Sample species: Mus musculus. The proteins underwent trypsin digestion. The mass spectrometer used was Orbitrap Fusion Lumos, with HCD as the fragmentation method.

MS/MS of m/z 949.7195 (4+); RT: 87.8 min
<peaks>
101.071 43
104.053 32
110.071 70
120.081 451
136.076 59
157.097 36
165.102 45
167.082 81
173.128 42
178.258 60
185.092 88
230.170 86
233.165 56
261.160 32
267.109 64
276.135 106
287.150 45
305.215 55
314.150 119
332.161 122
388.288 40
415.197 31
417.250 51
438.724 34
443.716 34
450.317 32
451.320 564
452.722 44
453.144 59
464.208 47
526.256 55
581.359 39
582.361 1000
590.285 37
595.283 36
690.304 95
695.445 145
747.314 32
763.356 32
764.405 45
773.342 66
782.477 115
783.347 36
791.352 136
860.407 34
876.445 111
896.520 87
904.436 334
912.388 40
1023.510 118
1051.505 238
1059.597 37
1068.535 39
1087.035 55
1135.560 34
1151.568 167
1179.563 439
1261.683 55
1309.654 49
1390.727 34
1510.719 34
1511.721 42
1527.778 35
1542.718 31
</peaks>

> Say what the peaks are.
mz,ion
451.320,y1
582.361,y2
695.445,y3
782.477,y4
896.520,y5
1261.683,y8
1390.727,y9
1527.778,y10
1087.035,y17^2
464.208,b3
690.304,b5
791.352,b6
904.436,b7
452.722,b7^2
1051.505,b8
526.256,b8^2
1179.563,b9
590.285,b9^2
1510.719,b12
876.445,y13-17^2
287.150,b2-17
773.342,b6-18
443.716,b7-18^2
763.356,a6
1023.510,a8
1151.568,a9
157.097,int PS-28
167.082,int PS-18
185.092,int PS
233.165,int LF-28
261.160,int LF
267.109,int HE
276.135,int FQ
314.150,int PSF-18
332.161,int PSF
101.071,Q immonium
104.053,M immonium
110.071,H immonium
120.081,F immonium
136.076,Y immonium
305.215,whole tag
1511.721,b12 M+1

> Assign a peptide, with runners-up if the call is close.
#1 FRC[+57.0215]PETLFQPSFIGMESAGIHETTYNSIMK[+304.2071] (99%)